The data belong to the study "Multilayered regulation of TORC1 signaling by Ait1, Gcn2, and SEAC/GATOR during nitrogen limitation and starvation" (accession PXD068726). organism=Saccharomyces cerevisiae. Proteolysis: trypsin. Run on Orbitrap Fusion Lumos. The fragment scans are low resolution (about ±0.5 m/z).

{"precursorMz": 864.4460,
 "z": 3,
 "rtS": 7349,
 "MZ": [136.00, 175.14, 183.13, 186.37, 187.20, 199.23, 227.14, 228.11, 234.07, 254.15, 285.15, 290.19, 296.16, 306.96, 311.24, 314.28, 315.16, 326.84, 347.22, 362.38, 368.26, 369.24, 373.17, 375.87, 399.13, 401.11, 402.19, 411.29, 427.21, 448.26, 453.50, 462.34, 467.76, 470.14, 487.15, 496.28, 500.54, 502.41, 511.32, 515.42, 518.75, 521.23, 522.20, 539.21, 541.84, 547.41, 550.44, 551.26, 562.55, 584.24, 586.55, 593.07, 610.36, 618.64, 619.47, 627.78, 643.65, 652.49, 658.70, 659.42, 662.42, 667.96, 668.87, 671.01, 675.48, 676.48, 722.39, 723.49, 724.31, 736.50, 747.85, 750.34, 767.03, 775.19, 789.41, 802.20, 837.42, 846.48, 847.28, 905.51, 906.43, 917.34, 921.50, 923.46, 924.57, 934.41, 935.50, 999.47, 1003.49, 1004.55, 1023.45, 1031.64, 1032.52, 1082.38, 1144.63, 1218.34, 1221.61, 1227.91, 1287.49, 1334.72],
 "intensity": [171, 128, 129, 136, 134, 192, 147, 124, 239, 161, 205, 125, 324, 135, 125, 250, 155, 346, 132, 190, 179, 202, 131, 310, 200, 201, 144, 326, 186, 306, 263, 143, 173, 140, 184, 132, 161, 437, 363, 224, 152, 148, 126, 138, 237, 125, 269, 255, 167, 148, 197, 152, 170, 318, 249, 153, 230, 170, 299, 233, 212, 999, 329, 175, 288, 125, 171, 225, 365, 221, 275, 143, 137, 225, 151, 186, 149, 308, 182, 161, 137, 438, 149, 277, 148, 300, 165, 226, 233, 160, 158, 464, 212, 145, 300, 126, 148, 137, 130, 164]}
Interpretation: RQT(+79.97)FHALSPTDLINAANNVTLSK - 0.99
Modifications: phosphorylation on T3
Elemental formula: C109H180N33O38P
Monoisotopic mass: 2590.2905 Da
Error: +9.9 ppm
Intensity explained: 39%
Bond coverage: 14 of 22
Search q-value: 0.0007
Species: Saccharomyces cerevisiae
Measured neutral mass: 2590.316 Da
Peak assignments:
- b11^2, 667.96
- y10, 1031.64
- b12^2, 724.31
- b5-98^2, 326.84
- b6^2, 411.29
- b11-98^2, 618.64
- b5^2, 375.87
- y8, 846.48
- y4, 448.26
- b7, 934.41
- y11, 1144.63
- b12-98^2, 675.48
- b8-98, 923.46
- y2, 234.07
- b8-18, 1003.49
- y10+i, 1032.52
- b2, 285.15
- b6-98^2, 362.38
- y8+i, 847.28
- b3-98, 368.26
- b7^2, 467.76
- b10^2, 610.36
- b7+i, 935.50
- b8-18+i, 1004.55
- b18^2 or b19-98^2, 1023.45
- y18^2, 921.50
- b8-98+i, 924.57
- b5, 750.34
- b8-98^2, 462.34
- y3, 347.22
- y22^2, 1218.34
- y5, 547.41